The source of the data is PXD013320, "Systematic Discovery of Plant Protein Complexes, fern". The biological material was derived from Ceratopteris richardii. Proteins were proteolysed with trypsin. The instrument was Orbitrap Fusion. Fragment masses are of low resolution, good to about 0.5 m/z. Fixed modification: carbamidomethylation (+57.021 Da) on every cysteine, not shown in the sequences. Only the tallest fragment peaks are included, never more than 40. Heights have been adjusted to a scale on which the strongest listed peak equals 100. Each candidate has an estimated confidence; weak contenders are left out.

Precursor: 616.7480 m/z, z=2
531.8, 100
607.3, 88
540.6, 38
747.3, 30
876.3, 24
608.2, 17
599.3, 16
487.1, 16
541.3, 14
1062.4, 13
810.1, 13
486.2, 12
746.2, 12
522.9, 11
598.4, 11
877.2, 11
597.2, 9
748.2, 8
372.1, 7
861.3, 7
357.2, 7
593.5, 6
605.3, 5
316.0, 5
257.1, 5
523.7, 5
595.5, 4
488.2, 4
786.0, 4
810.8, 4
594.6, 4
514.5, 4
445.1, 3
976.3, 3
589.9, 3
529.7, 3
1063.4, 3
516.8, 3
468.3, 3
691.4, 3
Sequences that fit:
1) GLWEEMDDTH 99%
Modified residues: none
Chemical formula: C52H73N13O20S
Theoretical neutral mass: 1231.4816 Da
Precursor error: -0.1 ppm
Share of listed intensity explained: 68%
Bond coverage: 6 of 9
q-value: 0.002
Precursor neutral mass: 1231.481 Da
Annotated peaks: y2 = 257.1 | b3 = 357.2 | y3 = 372.1 | b4-H2O = 468.3 | b4 = 486.2 | y4 = 487.1 | y4 iso1 = 488.2 | y8-H2O++ = 522.9 | y8++ = 531.8 | p-H2O++ = 607.3 | b6 = 746.2 | y6 = 747.3 | y6 iso1 = 748.2 | b7 = 861.3 | y7 = 876.3 | y7 iso1 = 877.2 | b8 = 976.3 | y8 = 1062.4 | y8 iso1 = 1063.4